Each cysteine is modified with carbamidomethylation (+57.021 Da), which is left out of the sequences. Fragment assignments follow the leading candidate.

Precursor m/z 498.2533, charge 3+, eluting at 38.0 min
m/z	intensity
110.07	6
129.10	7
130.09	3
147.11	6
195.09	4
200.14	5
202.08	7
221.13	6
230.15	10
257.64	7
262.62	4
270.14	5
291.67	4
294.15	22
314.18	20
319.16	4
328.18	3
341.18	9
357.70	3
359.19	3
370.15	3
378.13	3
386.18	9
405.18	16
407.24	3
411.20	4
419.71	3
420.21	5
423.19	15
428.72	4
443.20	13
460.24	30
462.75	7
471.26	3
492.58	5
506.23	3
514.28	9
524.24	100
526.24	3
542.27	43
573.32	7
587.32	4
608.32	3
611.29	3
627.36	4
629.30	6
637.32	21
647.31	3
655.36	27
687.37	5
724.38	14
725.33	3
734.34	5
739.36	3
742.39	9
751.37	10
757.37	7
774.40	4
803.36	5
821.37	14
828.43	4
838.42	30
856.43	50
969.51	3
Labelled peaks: {"imm(H)": 110.07, "y1-H2O": 129.10, "y1-NH3": 130.09, "y1": 147.11, "int(HG)": 195.09, "int(SN)": 202.08, "a2": 221.13, "y2-CH4SO": 230.15, "y4^2+": 262.62, "y2": 294.15, "y5^2+": 319.16, "b6^2+": 328.18, "y3-CH4SO": 359.19, "int(TEM(ox))": 378.13, "b3": 386.18, "y3-H2O": 405.18, "int(HGVI)": 407.24, "b8-H2O^2+": 419.71, "b8-NH3^2+": 420.21, "y3": 423.19, "b8^2+": 428.72, "b4": 443.20, "y4-CH4SO": 460.24, "p-NH3^3+": 492.58, "y4-H2O": 506.23, "a5": 514.28, "y4": 524.24, "b5": 542.27, "y5-CH4SO": 573.32, "a6": 627.36, "y5": 637.32, "b6": 655.36, "y6-CH4SO": 687.37, "b7-H2O": 724.38, "y6-NH3": 734.34, "b7": 742.39, "y6": 751.37, "y7-CH4SO": 774.40, "y7-NH3": 821.37, "a8": 828.43, "b8-H2O": 838.42, "b8": 856.43, "b9": 969.51}
Candidate sequences:
#1 TFHGVISNITEM(ox)K | high, 99%
Modifications: oxidation on M12
Formula: C65H105N17O21S
Calculated monoisotopic mass: 1491.7392 Da
Error: -0.7 ppm
Cleavages seen: 10 of 12
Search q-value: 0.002
Organism: Caenorhabditis elegans
Peptide ends: one end was not made by the enzyme
Order taken from the database: T1-H3

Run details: The biological source of the sample is Caenorhabditis elegans. Recorded for this sample: treatment: BS3 cross-linking; dose: 0.5 mM BS3; extract: in-gel trypsin digest of cross-linked bands. Proteolytic enzyme: trypsin. Measurements were performed with Orbitrap Ascend as the instrument.